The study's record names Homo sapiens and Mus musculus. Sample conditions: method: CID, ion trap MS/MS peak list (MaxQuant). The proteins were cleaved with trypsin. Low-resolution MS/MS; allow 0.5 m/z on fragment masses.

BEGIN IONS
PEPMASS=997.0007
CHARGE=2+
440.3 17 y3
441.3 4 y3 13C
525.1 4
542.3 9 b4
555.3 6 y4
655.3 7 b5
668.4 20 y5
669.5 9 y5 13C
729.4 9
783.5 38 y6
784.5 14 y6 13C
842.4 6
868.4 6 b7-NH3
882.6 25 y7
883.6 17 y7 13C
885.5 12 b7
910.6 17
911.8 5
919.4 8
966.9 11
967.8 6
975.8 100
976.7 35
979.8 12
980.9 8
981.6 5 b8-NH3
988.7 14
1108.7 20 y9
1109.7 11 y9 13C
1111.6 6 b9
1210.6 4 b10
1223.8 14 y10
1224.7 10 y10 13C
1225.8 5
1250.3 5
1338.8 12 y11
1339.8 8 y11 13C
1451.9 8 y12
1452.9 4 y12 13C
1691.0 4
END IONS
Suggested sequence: (carb)-LQQELDDLLVDLDHQR (confidence 0.75); something unlisted (confidence 0.25)
Neutral mass: 1991.987 Da